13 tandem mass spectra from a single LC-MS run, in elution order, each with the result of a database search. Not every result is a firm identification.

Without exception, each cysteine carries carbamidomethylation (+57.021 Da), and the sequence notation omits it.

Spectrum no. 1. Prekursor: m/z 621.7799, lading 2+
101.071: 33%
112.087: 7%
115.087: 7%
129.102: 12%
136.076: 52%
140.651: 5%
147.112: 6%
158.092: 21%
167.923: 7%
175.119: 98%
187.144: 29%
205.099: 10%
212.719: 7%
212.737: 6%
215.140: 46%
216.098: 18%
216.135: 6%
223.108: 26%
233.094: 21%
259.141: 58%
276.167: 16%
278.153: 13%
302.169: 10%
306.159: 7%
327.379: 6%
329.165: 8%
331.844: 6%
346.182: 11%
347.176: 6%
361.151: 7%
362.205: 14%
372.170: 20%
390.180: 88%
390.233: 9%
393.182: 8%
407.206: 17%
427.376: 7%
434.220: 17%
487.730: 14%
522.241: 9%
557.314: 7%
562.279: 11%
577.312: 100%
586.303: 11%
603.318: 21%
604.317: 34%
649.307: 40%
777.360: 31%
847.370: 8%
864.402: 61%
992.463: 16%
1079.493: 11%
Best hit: YSQSQSQQMR, probability 0.99
Matched intensity: 43%
Fragment annotation:
immonium Q	101.071
immonium R-NH3	112.087
immonium Y	136.076
y1-NH3	158.092
y1	175.119
a2	223.108
b2-H2O	233.094
y2	306.159
b3-H2O	361.151
y3	434.220
y8-H2O 2+	487.730
y4	562.279
y5	649.307
y6	777.360
y7-NH3	847.370
y7	864.402
y8	992.463
y9	1079.493

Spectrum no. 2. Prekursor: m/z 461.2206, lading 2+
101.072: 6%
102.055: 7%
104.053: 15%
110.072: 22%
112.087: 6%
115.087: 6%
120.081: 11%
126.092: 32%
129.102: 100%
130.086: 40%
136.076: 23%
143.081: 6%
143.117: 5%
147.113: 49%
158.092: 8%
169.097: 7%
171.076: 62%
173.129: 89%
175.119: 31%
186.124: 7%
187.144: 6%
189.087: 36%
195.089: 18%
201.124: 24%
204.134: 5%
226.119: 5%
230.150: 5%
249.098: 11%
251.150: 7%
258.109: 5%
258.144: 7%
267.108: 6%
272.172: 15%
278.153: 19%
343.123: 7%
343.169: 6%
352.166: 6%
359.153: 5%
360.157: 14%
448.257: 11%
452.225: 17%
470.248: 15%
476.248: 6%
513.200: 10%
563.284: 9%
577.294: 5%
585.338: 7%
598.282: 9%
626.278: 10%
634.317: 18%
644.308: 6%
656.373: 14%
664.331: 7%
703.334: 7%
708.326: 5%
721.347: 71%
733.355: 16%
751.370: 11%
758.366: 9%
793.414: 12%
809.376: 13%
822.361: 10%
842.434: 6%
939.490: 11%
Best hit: VNDM(ox)EGIK, probability 0.80
Fragment annotation:
immonium E	102.055
immonium M	104.053
y1-H2O	129.102
y1-NH3	130.086
y1	147.113
a2	186.124
y6	708.326
y7-CH4SO	758.366
y7	822.361

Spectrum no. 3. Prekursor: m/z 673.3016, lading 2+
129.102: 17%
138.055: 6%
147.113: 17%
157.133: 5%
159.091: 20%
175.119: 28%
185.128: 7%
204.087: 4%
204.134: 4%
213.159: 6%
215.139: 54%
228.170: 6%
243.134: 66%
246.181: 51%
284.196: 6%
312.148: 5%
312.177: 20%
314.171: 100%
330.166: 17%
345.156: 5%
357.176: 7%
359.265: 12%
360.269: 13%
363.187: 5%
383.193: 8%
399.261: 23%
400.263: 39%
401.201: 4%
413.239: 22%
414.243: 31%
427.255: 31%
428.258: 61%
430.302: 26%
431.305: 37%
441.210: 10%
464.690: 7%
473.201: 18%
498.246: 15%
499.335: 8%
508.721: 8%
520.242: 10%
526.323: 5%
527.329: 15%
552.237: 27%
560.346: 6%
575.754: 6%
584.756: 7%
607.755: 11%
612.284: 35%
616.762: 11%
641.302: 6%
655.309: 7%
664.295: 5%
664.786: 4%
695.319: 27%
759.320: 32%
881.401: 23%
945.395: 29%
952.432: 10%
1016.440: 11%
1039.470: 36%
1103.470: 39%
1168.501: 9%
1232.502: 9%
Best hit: IESAWM(ox)NGEHR, probability 0.99
Matched intensity: 50%
Fragment annotation:
immonium W	159.091
y1	175.119
a2	215.139
b2	243.134
y2	312.177
b3	330.166
int(SAW)	345.156
b4-H2O	383.193
b4	401.201
y7-NH3 2+	464.690
y7 2+	473.201
y4	498.246
y8 2+	508.721
y9-CH4SO 2+	520.242
y9 2+	552.237
y10-CH4SO 2+	584.756
y10-H2O 2+	607.755
y5	612.284
y10 2+	616.762
p-CH4SO 2+	641.302
p-H2O 2+	664.295
p-NH3 2+	664.786
y6-CH4SO	695.319
y6	759.320
y7-CH4SO	881.401
y7	945.395
y8-CH4SO	952.432
y8	1016.440
y9-CH4SO	1039.470
y9	1103.470
y10	1232.502

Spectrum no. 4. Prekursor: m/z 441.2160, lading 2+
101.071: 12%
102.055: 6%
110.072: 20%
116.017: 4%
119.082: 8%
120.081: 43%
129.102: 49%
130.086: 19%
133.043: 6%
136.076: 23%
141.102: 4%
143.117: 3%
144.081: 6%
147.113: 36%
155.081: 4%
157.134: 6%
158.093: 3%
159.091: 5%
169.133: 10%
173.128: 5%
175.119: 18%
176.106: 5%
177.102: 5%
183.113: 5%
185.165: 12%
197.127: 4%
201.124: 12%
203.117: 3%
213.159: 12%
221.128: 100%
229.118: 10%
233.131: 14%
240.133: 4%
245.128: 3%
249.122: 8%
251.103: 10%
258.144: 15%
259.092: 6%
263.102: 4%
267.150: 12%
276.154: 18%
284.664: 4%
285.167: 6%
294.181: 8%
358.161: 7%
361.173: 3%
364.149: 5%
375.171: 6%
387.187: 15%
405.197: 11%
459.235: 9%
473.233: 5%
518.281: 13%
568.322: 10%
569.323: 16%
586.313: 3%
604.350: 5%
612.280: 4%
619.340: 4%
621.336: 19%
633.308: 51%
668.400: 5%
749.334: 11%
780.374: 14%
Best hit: TFDIEEK, probability 0.95
Matched intensity: 56%
Fragment annotation:
immonium E	102.055
immonium F	120.081
y1-H2O	129.102
y1-NH3	130.086
y1	147.113
int(DI-CO)	201.124
a2	221.128
int(DI)	229.118
b2	249.122
y2-H2O	258.144
int(EE)	259.092
int(FD)	263.102
y2	276.154
int(DIE)	358.161
b3	364.149
y3-H2O	387.187
y3	405.197
y4	518.281
y5	633.308
y6	780.374

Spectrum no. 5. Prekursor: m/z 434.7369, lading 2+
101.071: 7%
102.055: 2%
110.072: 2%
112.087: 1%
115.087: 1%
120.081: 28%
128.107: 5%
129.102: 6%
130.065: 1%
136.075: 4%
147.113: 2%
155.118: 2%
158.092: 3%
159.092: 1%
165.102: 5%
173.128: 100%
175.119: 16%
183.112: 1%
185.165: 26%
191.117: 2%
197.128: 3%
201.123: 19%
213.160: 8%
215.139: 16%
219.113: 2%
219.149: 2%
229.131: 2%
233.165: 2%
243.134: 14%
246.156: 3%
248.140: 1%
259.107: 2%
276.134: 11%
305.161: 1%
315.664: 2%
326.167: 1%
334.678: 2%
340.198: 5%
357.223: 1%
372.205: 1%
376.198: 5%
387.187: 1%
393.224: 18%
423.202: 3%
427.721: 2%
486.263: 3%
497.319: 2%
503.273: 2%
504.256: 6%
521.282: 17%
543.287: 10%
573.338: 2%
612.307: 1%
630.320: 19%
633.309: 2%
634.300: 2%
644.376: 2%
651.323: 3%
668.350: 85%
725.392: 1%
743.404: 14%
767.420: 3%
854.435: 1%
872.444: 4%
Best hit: TVFQFAR, probability 0.99
Matched intensity: 65%
Fragment annotation:
immonium Q	101.071
immonium R-NH3	112.087
immonium F	120.081
y1-NH3	158.092
a2	173.128
y1	175.119
b2-H2O	183.112
int(FA-CO)	191.117
b2	201.123
int(FA)	219.113
y2-NH3	229.131
y2	246.156
int(FQ-CO)	248.140
int(FQ)	276.134
y5-NH3 2+	326.167
y5 2+	334.678
y3-NH3	376.198
y3	393.224
int(FQF)	423.202
y4-H2O	503.273
y4-NH3	504.256
y4	521.282
y5-NH3	651.323
y5	668.350
y6	767.420

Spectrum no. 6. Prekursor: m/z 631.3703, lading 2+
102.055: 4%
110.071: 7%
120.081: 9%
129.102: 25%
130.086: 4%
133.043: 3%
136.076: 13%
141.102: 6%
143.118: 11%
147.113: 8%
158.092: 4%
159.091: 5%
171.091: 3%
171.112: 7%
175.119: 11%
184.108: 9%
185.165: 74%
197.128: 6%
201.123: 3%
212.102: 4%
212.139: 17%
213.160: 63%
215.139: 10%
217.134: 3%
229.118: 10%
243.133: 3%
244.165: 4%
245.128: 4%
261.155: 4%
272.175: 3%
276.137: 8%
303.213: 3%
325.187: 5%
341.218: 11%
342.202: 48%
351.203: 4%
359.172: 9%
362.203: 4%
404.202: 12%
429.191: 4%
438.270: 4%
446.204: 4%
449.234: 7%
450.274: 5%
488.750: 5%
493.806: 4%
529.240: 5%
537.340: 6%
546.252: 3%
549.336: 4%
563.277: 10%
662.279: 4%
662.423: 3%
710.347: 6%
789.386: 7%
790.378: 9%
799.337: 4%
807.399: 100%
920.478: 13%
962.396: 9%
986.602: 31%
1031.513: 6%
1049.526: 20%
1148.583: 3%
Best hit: M(ox)KPNILVVGFK, probability 0.90
Matched intensity: 17%
Fragment annotation:
immonium F	120.081
y1-H2O	129.102
y1-NH3	130.086
y1	147.113
b2-CH4SO	212.139
b2	276.137
y3	351.203
y4	450.274
y9 2+	493.806
y5	549.336
y6	662.423
y9	986.602
Looks chimeric with: IVEIPFNSTNK (2+, m/z 631.34): b2 213.160, y2 261.155, b3 342.202, y3 362.203, y4 449.234, y5 563.277, y6 710.347, y7 807.399, y8 920.478, y9 1049.526

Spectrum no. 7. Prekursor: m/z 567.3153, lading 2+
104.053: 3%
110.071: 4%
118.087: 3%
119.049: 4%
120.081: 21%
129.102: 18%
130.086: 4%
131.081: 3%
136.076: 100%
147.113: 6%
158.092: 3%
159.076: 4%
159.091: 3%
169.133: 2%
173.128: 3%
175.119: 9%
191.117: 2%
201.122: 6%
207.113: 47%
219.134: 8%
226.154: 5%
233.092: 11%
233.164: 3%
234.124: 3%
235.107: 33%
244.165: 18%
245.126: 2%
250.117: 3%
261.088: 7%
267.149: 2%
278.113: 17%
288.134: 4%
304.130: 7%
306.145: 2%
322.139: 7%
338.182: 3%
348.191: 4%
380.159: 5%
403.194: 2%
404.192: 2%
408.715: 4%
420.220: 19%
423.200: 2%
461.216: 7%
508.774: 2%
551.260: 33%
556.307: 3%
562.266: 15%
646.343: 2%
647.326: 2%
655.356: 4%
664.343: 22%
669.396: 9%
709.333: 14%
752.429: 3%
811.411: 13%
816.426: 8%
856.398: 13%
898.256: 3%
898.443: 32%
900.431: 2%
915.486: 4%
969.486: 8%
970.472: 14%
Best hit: KALDQIM(ox)VTV, probability 0.90
Matched intensity: 8%
Fragment annotation:
immonium M	104.053
y1	118.087
y2-H2O	201.122
y2	219.134
b7 2+	408.715
b9 2+	508.774
b5	556.307
b6	669.396
b7-CH4SO	752.429
b7	816.426
b8	915.486

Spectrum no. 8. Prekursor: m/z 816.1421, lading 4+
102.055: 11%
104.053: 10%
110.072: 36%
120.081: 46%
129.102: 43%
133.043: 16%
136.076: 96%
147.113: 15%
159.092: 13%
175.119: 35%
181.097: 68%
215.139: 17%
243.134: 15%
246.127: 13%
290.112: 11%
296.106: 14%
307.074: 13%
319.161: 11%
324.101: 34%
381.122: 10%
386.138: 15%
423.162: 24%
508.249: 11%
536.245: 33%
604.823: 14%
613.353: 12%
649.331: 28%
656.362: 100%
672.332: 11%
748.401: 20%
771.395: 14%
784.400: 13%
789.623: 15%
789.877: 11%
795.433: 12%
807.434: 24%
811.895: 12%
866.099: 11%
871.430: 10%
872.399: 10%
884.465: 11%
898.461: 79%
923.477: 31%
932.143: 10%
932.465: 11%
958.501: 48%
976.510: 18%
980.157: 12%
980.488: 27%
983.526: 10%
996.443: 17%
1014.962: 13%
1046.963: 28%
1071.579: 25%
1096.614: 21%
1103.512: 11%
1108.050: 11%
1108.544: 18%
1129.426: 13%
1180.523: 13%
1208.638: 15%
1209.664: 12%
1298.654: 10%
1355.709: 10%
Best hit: YCGSTPPQGVHSSANSLYFHLYSEYIKR, probability 0.90
Matched intensity: 46%
Fragment annotation:
immonium E	102.055
immonium H	110.072
immonium F	120.081
immonium C(cam)	133.043
immonium Y	136.076
y1	175.119
a2	296.106
b2	324.101
b3	381.122
y9 2+	604.823
y6	795.433
y12-H2O 2+	807.434
p-NH3 4+	811.895
y22 3+	866.099
b17 2+	872.399
y23 3+	898.461
y24 3+	932.143
y7	958.501
y26 3+	980.157
y26 3+ 13C	980.488
y8	1071.579
y18 2+	1108.050
y18 2+ 13C	1108.544
y9	1208.638
y22 2+	1298.654
y10	1355.709

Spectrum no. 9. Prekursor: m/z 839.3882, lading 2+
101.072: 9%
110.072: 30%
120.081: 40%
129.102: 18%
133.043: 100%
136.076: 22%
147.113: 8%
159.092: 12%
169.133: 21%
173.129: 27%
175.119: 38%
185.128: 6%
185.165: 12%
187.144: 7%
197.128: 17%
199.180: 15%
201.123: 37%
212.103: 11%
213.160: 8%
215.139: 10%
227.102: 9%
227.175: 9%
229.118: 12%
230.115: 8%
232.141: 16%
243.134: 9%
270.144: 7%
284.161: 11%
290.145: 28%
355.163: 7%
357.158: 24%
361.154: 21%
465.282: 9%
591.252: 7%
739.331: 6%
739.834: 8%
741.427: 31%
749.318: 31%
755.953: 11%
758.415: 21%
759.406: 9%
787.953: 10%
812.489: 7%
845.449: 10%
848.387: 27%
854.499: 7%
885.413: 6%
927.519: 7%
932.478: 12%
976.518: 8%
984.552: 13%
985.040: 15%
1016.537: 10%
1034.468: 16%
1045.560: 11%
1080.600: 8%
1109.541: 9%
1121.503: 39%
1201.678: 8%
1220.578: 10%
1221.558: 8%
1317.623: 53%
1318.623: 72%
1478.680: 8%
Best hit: SLCPVSWVSAWDDR, probability 0.99
Matched intensity: 51%
Fragment annotation:
immonium C(cam)	133.043
immonium W	159.092
a2	173.129
y1	175.119
b2	201.123
int(PVS)	284.161
y2	290.145
int(CPV)	357.158
b3	361.154
y4	591.252
y12 2+	739.331
y12 2+ 13C	739.834
y6	749.318
y7	848.387
y8	1034.468
y9	1121.503
y10	1220.578
y11	1317.623
y11 13C	1318.623

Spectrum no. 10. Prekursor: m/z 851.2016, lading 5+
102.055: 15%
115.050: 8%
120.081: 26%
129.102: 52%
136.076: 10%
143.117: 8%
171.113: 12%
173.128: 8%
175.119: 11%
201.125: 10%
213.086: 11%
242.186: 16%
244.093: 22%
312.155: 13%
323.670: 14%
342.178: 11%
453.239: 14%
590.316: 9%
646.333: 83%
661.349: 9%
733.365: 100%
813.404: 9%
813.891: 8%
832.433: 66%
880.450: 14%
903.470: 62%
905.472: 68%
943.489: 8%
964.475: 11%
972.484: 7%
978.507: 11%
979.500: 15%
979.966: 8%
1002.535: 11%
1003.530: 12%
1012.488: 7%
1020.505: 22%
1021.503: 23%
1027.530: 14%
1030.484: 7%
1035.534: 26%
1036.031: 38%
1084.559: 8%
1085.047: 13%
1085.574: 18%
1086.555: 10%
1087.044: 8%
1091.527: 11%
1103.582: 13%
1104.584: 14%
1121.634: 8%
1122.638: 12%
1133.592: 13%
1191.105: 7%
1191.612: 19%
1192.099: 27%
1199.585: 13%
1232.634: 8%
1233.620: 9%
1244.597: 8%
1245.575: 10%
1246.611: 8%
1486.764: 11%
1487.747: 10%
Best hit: GGELPLRPDFFGPSQEHSAYQTIDSSSDAAADPFASLENK, probability 0.60
Fragment annotation:
immonium E	102.055
b2	115.050
immonium F	120.081
y1-H2O	129.102
immonium Y	136.076
b3	244.093
y8 2+	453.239
y5	590.316
y6	661.349
y8	905.472
y9	1020.505
y9 13C	1021.503
y10	1091.527
y12	1233.620
Looks chimeric with: LKPPFPADVGVFGCPTTVANVETVAVSPTICR (4+, m/z 850.69): y1 175.119, b2 242.186, y5 646.333, y6 733.365, y7 832.433, y8 903.470, y9 1002.535, y10 1103.582, b11 1121.634, y11 1232.634

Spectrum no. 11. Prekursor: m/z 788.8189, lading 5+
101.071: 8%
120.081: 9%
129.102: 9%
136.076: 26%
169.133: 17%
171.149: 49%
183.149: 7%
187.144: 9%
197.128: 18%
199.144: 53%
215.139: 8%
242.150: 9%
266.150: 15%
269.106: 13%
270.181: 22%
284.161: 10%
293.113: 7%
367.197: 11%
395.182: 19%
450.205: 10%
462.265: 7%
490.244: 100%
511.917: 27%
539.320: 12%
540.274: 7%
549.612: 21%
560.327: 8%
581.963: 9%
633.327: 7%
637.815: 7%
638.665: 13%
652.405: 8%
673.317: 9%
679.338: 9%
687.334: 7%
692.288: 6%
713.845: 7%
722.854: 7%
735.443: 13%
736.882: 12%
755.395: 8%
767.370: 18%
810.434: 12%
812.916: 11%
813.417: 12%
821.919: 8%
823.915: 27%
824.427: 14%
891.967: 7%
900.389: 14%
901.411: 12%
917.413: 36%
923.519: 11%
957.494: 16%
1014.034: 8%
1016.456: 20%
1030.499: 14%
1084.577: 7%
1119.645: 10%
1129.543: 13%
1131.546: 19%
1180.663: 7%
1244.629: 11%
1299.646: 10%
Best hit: VVAPLKLDQESYETSIPVSTPAGSLLLTIQPSDPMSR, probability 0.90
Matched intensity: 55%
Fragment annotation:
immonium Q	101.071
immonium Y	136.076
int(PV-CO)	169.133
a2	171.149
int(LT-CO)	187.144
int(PV)	197.128
b2	199.144
int(LT)	215.139
int(IQ)	242.150
int(PVS-H2O)	266.150
b3	270.181
int(PVS)	284.161
int(YE)	293.113
y7 2+	395.182
y8-H2O 2+	450.205
y4	490.244
int(PAGSLL)	539.320
b13 2+	736.882
b15-H2O 2+	821.919
y17 2+	891.967
y8-NH3	900.389
y8	917.413
y9	1030.499
y10	1131.546
b11	1180.663
y11	1244.629
Looks chimeric with: MHAAYIRPGGVHQDLPLGLLDDIYEFSK (4+, m/z 789.65): b2 269.106, y5 673.317, y8 1016.456, y9 1129.543, y11 1299.646

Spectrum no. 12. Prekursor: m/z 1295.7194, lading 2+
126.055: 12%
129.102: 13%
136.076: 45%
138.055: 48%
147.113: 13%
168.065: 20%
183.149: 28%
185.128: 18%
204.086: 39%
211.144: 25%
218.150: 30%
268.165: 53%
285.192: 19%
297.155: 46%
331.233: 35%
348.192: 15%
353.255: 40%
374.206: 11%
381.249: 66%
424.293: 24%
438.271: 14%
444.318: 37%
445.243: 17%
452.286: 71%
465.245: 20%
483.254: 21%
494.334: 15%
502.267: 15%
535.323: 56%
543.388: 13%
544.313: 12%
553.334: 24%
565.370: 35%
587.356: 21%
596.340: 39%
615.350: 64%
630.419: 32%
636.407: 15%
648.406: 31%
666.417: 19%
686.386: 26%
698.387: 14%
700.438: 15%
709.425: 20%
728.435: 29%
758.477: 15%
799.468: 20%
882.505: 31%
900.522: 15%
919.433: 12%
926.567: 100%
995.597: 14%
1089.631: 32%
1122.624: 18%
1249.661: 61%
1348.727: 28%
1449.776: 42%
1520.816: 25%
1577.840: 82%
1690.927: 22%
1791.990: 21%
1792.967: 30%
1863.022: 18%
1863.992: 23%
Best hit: IAYPLGLATLGATVCYPAQSVIIAK, probability 0.99
Matched intensity: 68%
Fragment annotation:
y1-H2O	129.102
immonium Y	136.076
y1	147.113
int(PL-CO)	183.149
b2	185.128
int(PL)	211.144
y2	218.150
int(PLG)	268.165
int(PAQ)	297.155
y3	331.233
b3	348.192
int(YPL)	374.206
int(PLGL)	381.249
y4	444.318
b4	445.243
int(PLGLA)	452.286
int(PAQSV)	483.254
y5	543.388
int(PLGLAT)	553.334
a6	587.356
int(PAQSVI)	596.340
b6	615.350
y6	630.419
a7	700.438
b7	728.435
y7	758.477
b8	799.468
b9-H2O	882.505
b9	900.522
y9	926.567
b10-H2O	995.597
y10	1089.631
y11	1249.661
y12	1348.727
y13	1449.776
y14	1520.816
y15	1577.840
y16	1690.927
y18	1863.022

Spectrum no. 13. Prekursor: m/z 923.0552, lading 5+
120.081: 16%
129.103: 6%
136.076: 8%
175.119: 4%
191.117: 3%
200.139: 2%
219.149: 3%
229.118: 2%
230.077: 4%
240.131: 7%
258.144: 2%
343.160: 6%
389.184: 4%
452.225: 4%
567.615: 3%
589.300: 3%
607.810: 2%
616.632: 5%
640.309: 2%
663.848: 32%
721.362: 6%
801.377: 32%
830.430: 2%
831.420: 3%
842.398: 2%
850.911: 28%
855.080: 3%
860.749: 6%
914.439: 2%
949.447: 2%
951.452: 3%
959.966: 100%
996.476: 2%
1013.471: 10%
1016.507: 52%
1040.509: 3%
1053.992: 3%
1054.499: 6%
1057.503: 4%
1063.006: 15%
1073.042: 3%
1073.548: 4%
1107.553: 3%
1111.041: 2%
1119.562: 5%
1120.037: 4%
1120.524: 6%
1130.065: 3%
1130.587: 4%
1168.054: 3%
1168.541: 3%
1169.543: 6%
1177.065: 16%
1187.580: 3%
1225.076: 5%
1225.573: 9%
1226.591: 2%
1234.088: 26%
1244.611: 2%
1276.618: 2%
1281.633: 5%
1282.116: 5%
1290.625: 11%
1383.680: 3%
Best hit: EKMTVLQNYFEQNRDEVLDNLLAFVCDIRPEIHENYR, probability 0.99
Matched intensity: 90%
Fragment annotation:
immonium F	120.081
immonium Y	136.076
y1	175.119
int(EV)	229.118
int(DN)	230.077
b2-H2O	240.131
b2	258.144
int(LDN)	343.160
b3	389.184
y3	452.225
y13 3+	567.615
b5	589.300
y14 3+	616.632
y15 3+	640.309
y10 2+	663.848
y11 2+	721.362
y12 2+	801.377
b7	830.430
y6	831.420
y13-NH3 2+	842.398
y13 2+	850.911
b21 3+	860.749
y15-NH3 2+	951.452
y15 2+	959.966
b16 2+	1013.471
y16 2+	1016.507
b17-H2O 2+	1053.992
b17-NH3 2+	1054.499
y8	1057.503
b17 2+	1063.006
y17 2+	1073.042
y17 2+ 13C	1073.548
b9	1107.553
b18-NH3 2+	1111.041
b18 2+	1119.562
y18 2+	1130.065
b19-H2O 2+	1168.054
b19-NH3 2+	1168.541
b19 2+	1177.065
y19 2+	1187.580
b20-H2O 2+	1225.076
b20-NH3 2+	1225.573
b20 2+	1234.088
b21-H2O 2+	1281.633
b21-NH3 2+	1282.116
b21 2+	1290.625
b11	1383.680

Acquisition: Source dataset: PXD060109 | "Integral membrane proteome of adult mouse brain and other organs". The material is from Mus musculus. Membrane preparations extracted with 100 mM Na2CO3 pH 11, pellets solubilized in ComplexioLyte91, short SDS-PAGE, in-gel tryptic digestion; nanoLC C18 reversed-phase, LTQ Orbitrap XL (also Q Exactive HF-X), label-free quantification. Recorded for this sample: genotype: wild type; material: kidney; extract: integral membrane fraction (carbonate-extracted); time: adult. Cleaved with trypsin.